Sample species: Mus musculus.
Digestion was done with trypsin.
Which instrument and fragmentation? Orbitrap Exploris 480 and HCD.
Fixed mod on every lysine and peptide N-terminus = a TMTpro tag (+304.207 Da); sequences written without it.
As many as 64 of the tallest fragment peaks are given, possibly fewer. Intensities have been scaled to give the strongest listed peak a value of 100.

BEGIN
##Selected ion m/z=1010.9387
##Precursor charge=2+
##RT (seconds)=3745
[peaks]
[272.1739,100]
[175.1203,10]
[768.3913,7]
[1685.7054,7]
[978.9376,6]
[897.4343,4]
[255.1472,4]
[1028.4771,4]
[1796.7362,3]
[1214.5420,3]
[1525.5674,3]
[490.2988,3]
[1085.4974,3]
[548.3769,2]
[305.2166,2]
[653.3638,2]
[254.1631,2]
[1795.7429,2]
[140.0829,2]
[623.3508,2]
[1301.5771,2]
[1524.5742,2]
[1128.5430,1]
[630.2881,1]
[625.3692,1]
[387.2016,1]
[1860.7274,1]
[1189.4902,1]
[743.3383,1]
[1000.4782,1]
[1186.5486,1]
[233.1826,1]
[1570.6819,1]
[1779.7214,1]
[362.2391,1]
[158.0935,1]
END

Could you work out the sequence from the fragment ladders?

Precursor record: m/z 1010.9387 | charge 2+ | neutral mass 2019.863 Da.

In the y series, reading runs from the C-terminus and begins at water plus a proton (19.018):
y1 175.1203: +156.1025 = R
y2 272.1739: +97.0536 = P
y3 387.2016: +115.0277 = D
End of the y ladder to MH+: 1633.67 = a gap that this step does not resolve

Reading the b ions from the N-terminus, with a proton (1.007) as the start:
b1 362.2391: +361.2318 = G with the terminal +304.21
b2 490.2988: +128.0597 = Q
b3 653.3638: +163.0650 = Y
b4 768.3913: +115.0275 = D
b5 897.4343: +129.0430 = E
b6 1028.4771: +131.0428 = M
b7 1085.4974: +57.0203 = G
b8 1214.5420: +129.0446 = E
b9 1301.5771: +87.0351 = S

The complement of y 387.2016 lies 333.10 from b 1301.5771: a gap consistent with M(+15.99) + W

What the steps support is GQYDEMGES[333.10]DPR; they leave the rest open.

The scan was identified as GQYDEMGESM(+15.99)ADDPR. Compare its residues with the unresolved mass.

333.10 = M(+15.99)AD (calculated 333.099)
The whole peptide comes to 2019.847 Da, against 2019.863 measured.

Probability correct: 99%
Fragment ions: y2 at 272.1739, y1 at 175.1203, b4 at 768.3913, b13-CH4SO at 1685.7054, precursor-CH4SO^2+ at 978.9376, b5 at 897.4343, y2-NH3 at 255.1472, b6 at 1028.4771, b8 at 1214.5420, b2 at 490.2988, b7 at 1085.4974, intact tag at 305.2166, b3 at 653.3638, y2-H2O at 254.1631, b9 at 1301.5771, a3 at 625.3692, y3 at 387.2016, y11-CH4SO at 1189.4902, y7-CH4SO at 743.3383, a6 at 1000.4782, a8 at 1186.5486, b12-CH4SO at 1570.6819, b1 at 362.2391, y1-NH3 at 158.0935